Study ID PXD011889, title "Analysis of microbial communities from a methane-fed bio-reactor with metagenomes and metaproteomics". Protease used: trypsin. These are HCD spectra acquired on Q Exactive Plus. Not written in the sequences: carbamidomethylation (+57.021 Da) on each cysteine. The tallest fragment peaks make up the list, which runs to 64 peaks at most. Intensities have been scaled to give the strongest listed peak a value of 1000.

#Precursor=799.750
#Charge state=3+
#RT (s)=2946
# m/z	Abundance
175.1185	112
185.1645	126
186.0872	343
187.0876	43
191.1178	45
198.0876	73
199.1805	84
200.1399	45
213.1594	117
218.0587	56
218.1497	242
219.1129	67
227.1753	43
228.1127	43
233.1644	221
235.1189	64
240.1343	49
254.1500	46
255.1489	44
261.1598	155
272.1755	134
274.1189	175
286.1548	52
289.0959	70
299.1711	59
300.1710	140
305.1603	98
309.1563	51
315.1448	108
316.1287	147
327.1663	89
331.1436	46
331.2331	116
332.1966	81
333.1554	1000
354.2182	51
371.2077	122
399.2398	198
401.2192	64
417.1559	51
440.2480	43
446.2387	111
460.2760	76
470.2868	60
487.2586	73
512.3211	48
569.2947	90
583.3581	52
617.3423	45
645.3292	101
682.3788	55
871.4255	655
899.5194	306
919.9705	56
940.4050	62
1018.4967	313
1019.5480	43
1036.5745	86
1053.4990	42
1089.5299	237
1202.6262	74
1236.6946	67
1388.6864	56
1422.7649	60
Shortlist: not identified